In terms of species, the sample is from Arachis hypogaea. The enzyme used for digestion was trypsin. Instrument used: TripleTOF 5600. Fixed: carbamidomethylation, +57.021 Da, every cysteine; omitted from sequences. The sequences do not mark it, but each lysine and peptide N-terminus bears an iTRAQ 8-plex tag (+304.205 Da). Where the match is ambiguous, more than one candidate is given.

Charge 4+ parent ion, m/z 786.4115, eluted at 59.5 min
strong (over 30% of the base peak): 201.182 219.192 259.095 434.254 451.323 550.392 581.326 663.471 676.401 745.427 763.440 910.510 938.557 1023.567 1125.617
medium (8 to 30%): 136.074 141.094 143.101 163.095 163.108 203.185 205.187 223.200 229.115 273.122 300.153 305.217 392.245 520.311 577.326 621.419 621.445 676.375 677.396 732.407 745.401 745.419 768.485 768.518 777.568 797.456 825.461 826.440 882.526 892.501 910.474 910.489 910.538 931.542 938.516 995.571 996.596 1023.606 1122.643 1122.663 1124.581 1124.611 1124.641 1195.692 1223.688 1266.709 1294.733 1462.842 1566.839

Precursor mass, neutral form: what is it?
M = (m/z − 1.00728) × 4 = 3141.617 Da.

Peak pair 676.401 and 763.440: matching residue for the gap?
A residue mass of 87.032, that of serine (S), matches the observed gap of 87.039.

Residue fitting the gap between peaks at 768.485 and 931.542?
A gap of 163.057 fits tyrosine (Y), residue mass 163.063.

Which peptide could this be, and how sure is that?
SQGVSFLVGDVEASQGAFQYFGLK
Probability correct: 0.99

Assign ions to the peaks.
451.323 -> y1, 1023.567 -> b7, 763.440 -> b5, 676.401 -> b4, 621.419 -> y3, 577.326 -> b3, 136.074 -> Y immonium, 892.501 -> b6-H2O, 910.489 -> b6, 768.485 -> y4, 931.542 -> y5, 392.245 -> b1, 300.153 -> VEA internal, 520.311 -> b2, 1122.643 -> b8, 745.419 -> b5-H2O

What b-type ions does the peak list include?
b1, b2, b3, b4, b5, b6, b7 and b8.

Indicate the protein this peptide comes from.
Protein disulfide-isomerase (Ahy_A07g033739, A0A445C9Y8), residues 301 to 324.

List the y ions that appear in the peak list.
y1, y3, y4 and y5.